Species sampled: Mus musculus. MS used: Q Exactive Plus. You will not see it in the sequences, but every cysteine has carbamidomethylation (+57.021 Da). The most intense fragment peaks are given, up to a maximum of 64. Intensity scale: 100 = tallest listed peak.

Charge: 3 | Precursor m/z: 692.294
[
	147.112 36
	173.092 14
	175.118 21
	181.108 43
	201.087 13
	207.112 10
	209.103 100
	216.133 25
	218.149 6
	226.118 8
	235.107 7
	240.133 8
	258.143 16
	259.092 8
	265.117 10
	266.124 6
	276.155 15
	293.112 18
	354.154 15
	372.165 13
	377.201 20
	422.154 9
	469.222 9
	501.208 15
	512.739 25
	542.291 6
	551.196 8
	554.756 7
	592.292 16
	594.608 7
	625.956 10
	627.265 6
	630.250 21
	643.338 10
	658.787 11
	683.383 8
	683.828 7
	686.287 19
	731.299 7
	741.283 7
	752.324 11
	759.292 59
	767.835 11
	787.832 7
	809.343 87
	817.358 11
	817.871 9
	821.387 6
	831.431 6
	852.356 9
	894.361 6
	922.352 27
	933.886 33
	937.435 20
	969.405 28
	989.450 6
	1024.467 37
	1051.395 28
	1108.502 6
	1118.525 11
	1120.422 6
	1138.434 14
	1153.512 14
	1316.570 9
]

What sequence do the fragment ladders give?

Neutral mass 2073.860 Da (precursor m/z 692.294, 3+).

The y-ion series, read from the C-terminus, with a start of 19.018 (water plus a proton):
y1 147.112: +128.094 = K
y2 276.155: +129.043 = E
y3 377.201: +101.046 = T
y5 592.292: +215.091 = a gap that may be N + T, or Q + S (this step gives no order)
y6 752.324: +160.032 = C(+57.02)
y7 809.343: +57.019 = G
y8 937.435: +128.092 = K
y9 1024.467: +87.032 = S
y10 1153.512: +129.045 = E
y11 1316.570: +163.058 = Y
Remaining mass between the last y ion and MH+: 758.30 = a stretch of undetermined residues

b fragments, read from the N-terminus, starting with one proton (1.007):
b2 209.103: +208.096 = a gap that may be A + H (this step gives no order)
b3 372.165: +163.062 = Y
b4 501.208: +129.043 = E
b5 630.250: +129.042 = E
b6 759.292: +129.042 = E
b7 922.352: +163.060 = Y
b8 1051.395: +129.043 = E
b9 1138.434: +87.039 = S

Result: <gap 208.096>YEEEYESKGC<gap 215.091>TEK, incomplete where a mass is shown.

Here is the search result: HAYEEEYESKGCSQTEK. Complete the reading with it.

- HA: calculated 208.096, observed 208.096
- SQ: calculated 215.091, observed 215.091
The peptide's calculated mass is 2073.859 Da.

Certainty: secure
Peak annotations:
  147.112 y1
  276.155 y2
  377.201 y3
  592.292 y5
  752.324 y6
  809.343 y7
  937.435 y8
  469.222 y8^2+
  1024.467 y9
  512.739 y9^2+
  1153.512 y10
  1316.570 y11
  658.787 y11^2+
  787.832 y13^2+
  852.356 y14^2+
  933.886 y15^2+
  969.405 y16^2+
  209.103 b2
  372.165 b3
  501.208 b4
  630.250 b5
  759.292 b6
  922.352 b7
  1051.395 b8
  1138.434 b9
  258.143 y2-18
  354.154 b3-18
  741.283 b6-18
  1120.422 b9-18
  181.108 a2
  731.299 a6
  894.361 a7
  686.287 precursor-18^3+
  207.112 int AY-28
  216.133 int SK
  235.107 int AY
  259.092 int EE
  265.117 int YE-28
  293.112 int YE
  422.154 int YEE
  551.196 int YEEE